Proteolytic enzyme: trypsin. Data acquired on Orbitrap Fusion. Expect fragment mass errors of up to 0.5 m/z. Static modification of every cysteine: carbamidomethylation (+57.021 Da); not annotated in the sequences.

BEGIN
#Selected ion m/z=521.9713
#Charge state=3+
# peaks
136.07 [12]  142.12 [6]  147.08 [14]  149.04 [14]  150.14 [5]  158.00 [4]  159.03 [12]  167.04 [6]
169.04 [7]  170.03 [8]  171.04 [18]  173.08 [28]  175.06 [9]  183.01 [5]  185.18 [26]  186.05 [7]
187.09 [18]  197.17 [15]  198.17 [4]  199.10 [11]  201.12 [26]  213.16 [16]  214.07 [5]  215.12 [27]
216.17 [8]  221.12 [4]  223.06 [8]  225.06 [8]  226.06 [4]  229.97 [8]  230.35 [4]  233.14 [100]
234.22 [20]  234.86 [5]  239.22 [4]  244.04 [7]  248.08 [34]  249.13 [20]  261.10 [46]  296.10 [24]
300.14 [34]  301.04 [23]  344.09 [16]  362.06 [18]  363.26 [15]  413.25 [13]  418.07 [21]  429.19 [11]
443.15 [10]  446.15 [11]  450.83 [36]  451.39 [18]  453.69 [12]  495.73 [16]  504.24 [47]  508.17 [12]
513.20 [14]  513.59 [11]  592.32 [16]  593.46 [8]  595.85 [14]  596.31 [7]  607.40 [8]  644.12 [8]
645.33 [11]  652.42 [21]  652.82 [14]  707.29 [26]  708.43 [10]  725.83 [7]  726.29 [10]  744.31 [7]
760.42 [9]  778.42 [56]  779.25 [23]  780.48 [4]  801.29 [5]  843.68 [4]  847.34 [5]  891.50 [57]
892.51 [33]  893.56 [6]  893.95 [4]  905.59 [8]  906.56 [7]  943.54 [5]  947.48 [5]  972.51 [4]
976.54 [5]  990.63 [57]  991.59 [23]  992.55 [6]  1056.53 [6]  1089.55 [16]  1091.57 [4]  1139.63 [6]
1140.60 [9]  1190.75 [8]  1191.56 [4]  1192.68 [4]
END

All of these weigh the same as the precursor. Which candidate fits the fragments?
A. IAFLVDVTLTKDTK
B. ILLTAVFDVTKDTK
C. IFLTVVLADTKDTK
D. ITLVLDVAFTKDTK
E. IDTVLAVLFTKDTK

C - IFLTVVLADTKDTK.

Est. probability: 99%
Ion assignments: 147.08 [y(1)], 233.14 [a(2)], 248.08 [y(2)], 261.10 [b(2)], 446.15 [y(8)++], 495.73 [y(9)++], 592.32 [y(5)], 593.46 [y(5) 13C], 595.85 [y(11)++], 652.42 [y(12)++], 707.29 [y(6)], 708.43 [y(6) 13C], 725.83 [y(13)++], 760.42 [y(7)-H2O], 778.42 [y(7)], 779.25 [y(7) 13C], 891.50 [y(8)], 892.51 [y(8) 13C], 972.51 [b(9)], 990.63 [y(9)], 991.59 [y(9) 13C], 1089.55 [y(10)], 1190.75 [y(11)], 1191.56 [y(11) 13C]